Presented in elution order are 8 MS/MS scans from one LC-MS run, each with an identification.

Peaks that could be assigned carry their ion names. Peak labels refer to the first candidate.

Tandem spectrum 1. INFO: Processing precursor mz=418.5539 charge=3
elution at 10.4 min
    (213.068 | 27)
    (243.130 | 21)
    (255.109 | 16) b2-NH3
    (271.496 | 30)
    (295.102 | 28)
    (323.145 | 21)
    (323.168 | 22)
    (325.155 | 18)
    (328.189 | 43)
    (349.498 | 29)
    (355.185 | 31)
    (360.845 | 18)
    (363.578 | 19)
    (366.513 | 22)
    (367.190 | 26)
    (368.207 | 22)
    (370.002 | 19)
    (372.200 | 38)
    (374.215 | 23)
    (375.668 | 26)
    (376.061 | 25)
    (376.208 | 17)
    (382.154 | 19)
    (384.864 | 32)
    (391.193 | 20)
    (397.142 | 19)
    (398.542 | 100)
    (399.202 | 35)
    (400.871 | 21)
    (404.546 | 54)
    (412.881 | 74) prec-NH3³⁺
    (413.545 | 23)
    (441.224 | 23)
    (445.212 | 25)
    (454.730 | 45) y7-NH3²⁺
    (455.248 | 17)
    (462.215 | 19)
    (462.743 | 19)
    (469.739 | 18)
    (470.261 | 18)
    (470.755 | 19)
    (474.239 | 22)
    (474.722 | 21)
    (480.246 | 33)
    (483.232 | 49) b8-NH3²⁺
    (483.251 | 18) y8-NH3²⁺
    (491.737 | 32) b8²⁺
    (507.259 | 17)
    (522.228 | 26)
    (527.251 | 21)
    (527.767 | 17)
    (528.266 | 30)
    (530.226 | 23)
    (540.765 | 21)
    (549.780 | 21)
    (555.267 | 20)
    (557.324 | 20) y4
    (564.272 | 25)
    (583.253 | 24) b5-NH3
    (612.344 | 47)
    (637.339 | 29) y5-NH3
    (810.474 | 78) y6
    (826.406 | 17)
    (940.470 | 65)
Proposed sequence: DRGDRPERPR - 90%
Formula: C49H84N22O17
Mass error: +1.1 ppm
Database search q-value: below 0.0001
Neutral mass: 1252.640 Da

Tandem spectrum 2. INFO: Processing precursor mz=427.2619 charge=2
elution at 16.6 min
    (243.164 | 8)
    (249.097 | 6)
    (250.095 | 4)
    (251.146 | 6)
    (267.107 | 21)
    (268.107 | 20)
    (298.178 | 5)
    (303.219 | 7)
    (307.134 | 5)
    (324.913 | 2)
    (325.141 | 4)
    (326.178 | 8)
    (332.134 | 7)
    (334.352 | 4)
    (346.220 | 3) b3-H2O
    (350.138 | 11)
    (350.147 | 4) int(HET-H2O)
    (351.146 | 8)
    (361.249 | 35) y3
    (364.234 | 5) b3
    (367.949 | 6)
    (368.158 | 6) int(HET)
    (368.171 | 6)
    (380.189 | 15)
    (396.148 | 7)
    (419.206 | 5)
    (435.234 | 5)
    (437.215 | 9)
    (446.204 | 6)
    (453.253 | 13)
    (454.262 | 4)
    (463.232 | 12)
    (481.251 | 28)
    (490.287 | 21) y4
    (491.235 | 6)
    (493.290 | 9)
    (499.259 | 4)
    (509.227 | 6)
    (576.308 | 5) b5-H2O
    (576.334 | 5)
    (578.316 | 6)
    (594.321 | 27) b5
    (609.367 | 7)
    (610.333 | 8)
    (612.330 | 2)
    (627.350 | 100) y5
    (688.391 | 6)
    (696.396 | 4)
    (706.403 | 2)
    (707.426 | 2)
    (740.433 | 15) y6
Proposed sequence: IIHETIK - 99%
Formula: C39H68N10O11
Mass error: +2.7 ppm
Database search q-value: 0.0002
Neutral mass: 852.509 Da

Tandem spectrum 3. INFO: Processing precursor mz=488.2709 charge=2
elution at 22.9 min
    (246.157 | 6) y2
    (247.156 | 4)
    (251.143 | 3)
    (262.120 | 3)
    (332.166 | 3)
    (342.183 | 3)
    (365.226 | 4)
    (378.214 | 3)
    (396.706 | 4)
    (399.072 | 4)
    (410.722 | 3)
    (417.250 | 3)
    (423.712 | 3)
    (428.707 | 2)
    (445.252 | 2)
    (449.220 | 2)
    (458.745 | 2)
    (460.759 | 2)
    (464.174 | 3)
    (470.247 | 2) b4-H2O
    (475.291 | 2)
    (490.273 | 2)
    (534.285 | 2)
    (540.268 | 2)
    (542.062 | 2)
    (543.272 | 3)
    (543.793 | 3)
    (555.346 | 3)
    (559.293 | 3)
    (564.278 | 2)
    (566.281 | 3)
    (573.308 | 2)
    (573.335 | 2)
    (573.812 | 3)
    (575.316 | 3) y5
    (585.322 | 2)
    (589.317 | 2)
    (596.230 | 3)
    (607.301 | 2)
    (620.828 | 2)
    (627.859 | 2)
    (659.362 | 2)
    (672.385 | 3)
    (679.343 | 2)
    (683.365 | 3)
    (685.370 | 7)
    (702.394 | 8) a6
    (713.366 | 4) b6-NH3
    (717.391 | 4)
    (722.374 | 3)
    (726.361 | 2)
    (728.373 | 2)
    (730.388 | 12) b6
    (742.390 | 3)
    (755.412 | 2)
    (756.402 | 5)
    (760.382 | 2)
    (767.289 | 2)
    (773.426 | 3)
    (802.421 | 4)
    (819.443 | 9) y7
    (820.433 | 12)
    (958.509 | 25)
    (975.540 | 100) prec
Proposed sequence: RPFSLEAR - 90%
Formula: C43H70N14O12
Mass error: -2.6 ppm
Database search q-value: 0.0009
Neutral mass: 974.527 Da

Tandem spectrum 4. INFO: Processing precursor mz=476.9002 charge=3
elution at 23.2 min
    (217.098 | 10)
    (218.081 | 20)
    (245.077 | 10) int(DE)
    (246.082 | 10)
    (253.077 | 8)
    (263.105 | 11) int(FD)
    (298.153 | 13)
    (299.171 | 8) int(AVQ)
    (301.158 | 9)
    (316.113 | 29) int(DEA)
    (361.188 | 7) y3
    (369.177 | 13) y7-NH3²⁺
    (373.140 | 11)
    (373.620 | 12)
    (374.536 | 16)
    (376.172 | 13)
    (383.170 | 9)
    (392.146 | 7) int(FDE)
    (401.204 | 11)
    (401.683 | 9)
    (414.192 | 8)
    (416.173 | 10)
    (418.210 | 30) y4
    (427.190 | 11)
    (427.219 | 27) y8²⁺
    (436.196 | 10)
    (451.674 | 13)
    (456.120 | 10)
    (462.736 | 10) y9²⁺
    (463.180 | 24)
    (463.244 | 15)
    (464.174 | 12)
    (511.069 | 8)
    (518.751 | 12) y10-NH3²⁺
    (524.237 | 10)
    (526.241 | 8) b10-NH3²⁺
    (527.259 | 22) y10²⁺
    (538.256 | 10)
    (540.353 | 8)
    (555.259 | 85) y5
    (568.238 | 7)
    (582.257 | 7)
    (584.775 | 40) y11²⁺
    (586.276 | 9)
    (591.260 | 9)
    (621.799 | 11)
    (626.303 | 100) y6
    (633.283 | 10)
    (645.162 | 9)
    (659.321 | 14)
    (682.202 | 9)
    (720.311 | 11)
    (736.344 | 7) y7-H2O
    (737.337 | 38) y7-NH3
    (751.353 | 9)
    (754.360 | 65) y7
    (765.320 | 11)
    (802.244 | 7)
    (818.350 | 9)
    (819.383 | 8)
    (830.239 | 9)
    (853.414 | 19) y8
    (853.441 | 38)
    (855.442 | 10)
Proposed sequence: IFDEAVQAHGEGR - 99%
Formula: C61H93N19O21
Mass error: -0.4 ppm
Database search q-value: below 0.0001
Neutral mass: 1427.679 Da

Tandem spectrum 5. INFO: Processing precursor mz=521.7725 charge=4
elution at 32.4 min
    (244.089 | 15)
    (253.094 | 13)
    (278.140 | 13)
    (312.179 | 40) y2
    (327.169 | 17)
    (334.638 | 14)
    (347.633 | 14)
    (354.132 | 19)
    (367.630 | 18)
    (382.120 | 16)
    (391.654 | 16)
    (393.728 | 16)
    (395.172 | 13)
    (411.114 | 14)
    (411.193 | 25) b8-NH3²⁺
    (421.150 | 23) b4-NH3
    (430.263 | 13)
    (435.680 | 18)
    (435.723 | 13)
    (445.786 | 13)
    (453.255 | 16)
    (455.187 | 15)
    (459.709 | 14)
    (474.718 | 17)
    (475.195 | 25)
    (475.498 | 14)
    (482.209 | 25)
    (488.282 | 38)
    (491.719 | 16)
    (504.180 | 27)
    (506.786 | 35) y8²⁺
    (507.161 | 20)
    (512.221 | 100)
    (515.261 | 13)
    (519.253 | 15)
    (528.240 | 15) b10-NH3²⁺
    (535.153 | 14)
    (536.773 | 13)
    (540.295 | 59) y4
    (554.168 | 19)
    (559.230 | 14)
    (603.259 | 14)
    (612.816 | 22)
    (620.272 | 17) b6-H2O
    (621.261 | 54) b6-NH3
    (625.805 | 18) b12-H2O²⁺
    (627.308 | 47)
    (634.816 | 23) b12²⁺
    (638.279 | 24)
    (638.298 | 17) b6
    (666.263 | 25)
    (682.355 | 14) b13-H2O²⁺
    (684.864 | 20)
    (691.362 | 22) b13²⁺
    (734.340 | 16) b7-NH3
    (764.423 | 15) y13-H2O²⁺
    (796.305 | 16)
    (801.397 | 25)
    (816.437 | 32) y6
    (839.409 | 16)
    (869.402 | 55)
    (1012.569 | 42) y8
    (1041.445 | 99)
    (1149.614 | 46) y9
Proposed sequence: QGHDTVLSPHPVLYLDHR - 90%
Formula: C93H142N28O27
Mass error: +0.5 ppm
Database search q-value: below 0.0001
Neutral mass: 2083.061 Da

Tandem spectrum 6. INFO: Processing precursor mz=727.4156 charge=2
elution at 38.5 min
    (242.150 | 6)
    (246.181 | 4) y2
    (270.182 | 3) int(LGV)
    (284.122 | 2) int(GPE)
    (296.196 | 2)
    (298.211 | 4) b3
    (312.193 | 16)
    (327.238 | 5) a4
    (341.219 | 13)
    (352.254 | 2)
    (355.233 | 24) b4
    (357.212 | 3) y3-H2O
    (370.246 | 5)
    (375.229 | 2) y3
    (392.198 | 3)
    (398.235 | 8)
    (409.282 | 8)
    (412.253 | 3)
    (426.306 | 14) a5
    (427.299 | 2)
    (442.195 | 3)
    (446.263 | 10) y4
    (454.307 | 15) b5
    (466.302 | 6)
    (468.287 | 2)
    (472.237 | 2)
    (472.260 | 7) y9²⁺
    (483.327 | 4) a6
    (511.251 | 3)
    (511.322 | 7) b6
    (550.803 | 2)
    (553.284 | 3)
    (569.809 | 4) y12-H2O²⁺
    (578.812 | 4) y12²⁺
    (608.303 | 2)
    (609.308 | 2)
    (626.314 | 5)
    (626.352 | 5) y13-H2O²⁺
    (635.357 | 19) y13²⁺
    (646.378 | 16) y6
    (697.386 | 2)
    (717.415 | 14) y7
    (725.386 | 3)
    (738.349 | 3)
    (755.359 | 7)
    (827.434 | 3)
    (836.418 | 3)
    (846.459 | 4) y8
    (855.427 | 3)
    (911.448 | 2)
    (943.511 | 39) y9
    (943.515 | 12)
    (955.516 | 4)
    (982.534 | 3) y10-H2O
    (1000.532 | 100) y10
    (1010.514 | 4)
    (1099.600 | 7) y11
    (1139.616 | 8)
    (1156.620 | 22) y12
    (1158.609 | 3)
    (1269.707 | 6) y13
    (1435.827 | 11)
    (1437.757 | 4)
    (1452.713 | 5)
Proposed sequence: AILGVGPEASLAEVK - 99%
Formula: C65H112N16O21
Mass error: -1.5 ppm
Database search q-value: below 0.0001
Neutral mass: 1452.817 Da

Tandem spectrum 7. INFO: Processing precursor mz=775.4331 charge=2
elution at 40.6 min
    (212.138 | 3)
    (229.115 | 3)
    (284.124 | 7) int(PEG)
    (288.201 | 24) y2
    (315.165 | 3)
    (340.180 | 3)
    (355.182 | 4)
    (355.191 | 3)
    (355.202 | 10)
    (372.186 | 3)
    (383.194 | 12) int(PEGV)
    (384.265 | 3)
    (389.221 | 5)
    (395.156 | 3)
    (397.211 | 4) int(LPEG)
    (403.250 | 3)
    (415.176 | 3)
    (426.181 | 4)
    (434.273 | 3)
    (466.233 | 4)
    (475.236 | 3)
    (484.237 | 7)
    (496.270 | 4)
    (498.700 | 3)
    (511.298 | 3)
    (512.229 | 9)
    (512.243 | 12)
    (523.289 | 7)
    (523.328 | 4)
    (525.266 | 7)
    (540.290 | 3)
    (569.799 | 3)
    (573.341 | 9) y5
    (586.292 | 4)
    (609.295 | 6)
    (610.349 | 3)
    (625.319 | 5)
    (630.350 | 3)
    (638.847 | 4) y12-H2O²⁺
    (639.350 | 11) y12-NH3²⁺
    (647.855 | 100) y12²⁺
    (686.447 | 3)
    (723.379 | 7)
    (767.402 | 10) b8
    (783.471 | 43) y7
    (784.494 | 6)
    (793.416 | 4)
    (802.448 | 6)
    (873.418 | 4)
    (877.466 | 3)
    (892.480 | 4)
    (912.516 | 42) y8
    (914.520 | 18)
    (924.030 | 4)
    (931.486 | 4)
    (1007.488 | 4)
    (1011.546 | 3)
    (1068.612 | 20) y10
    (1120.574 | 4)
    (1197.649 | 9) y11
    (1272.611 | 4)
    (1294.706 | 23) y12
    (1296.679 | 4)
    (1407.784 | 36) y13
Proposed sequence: AALPEGVEPLAVDLR - 99%
Formula: C69H116N18O22
Mass error: +0.3 ppm
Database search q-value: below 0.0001
Neutral mass: 1548.852 Da

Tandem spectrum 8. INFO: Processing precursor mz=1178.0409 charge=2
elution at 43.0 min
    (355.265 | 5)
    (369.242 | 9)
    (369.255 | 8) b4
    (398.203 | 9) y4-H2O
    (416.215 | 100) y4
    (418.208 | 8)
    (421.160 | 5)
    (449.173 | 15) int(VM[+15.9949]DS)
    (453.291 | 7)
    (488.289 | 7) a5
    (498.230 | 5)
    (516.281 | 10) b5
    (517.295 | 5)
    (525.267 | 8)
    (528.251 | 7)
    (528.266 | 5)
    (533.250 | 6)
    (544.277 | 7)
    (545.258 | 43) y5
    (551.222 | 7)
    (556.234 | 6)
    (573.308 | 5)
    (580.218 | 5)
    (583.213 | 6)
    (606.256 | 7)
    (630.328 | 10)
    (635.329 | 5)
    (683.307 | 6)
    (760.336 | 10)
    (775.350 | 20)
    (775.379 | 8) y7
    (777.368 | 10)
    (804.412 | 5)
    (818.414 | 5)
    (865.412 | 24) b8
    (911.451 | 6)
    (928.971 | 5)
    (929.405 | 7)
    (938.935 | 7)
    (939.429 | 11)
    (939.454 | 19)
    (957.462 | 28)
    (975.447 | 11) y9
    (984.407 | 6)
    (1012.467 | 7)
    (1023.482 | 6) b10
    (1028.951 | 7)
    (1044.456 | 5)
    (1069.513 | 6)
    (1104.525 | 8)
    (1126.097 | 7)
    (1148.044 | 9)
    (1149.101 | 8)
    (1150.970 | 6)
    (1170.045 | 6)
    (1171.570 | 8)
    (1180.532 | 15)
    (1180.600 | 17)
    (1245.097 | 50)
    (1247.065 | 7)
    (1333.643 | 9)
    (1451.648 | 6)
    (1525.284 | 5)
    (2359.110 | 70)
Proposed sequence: IGVVM[+15.9949]DSFSAEEVAEMVEPDGK - 90%
Formula: C100H159N23O38S2
Mass error: +0.6 ppm
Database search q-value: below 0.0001
Neutral mass: 2354.067 Da

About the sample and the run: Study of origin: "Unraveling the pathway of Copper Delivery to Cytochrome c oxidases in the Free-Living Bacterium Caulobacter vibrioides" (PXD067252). This one is from Caulobacter vibrioides NA1000. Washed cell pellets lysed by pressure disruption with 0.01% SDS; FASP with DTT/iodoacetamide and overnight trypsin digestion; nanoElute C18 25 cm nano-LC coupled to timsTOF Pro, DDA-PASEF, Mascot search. The sample: strain: NA1000; material: whole cells. Digestion enzyme: trypsin. The instrument in this experiment was timsTOF Pro.